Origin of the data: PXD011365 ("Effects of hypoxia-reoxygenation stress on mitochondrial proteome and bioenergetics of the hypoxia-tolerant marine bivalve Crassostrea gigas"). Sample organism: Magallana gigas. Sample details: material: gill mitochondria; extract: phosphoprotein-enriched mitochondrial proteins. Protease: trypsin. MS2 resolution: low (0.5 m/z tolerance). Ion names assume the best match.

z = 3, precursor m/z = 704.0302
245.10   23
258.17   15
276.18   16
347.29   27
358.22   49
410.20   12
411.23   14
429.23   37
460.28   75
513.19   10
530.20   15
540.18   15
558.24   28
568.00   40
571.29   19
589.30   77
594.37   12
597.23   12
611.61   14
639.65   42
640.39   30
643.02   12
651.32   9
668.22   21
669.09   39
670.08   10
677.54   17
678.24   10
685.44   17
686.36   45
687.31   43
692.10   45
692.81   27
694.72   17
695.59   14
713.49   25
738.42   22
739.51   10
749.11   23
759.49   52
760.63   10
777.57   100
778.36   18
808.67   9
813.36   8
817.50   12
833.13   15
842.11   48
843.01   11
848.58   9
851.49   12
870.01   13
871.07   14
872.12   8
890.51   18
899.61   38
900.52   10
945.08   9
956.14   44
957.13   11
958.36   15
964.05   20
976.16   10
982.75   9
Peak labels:
m/z 410.20: b4-H2O
m/z 540.18: b5-NH3
m/z 568.00: y10++
m/z 597.23: b6-NH3
m/z 611.61: y11++
m/z 639.65: y12++ or y6
m/z 685.44: b7
m/z 713.49: y13++
m/z 738.42: y7
m/z 739.51: y7 M+1
m/z 749.11: y14++
m/z 777.57: y15++
m/z 842.11: y16++
m/z 851.49: y8
m/z 899.61: y17++
m/z 956.14: y18++
m/z 982.75: b19++ or y19-H2O++
ID: QALDEGAFGSPWIVAHINGK 99%
Mods: none; Formula: C96H144N26O28; Mass error: +2.1 ppm; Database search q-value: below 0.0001; Observed mass: 2109.069 Da; Order taken from the database: Q1-A2, F8-G9, P11-W12, V14-K20